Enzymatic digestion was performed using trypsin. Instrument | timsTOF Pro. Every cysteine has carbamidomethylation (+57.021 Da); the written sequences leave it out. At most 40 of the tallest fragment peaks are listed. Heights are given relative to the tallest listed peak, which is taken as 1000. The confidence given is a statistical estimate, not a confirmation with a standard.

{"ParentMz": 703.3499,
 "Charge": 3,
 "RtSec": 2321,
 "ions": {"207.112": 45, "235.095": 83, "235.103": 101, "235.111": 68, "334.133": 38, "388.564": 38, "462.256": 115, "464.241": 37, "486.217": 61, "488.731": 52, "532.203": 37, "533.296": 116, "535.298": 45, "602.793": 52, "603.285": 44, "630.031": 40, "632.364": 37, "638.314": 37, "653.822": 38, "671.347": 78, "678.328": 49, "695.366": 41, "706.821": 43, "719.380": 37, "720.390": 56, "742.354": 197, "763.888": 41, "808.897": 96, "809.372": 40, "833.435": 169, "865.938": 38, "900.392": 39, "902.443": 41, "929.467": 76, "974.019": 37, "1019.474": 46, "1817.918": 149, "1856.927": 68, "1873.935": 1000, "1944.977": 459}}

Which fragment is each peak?
462.256 y4 | 533.296 y5 | 632.364 y6 | 719.380 y7 | 833.435 y8 | 808.897 y15 2+ | 1873.935 y18 | 1944.977 y19 | 235.111 b2 | 488.731 b9 2+ | 602.793 b11 2+ | 638.314 b12 2+ | 1856.927 y18-NH3 | 207.112 a2

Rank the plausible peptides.
#1 YAGSLFEHALDANSVASVEK | almost certain, 99%

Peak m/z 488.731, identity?
The peak at m/z 488.731 is b9 2+: the first 9 residues (YAGSLFEHA), charge 2+.

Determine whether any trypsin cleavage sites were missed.
No missed cleavages.

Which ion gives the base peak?
m/z 1873.935 is y18: the last 18 residues (GSLFEHALDANSVASVEK), charge 1+.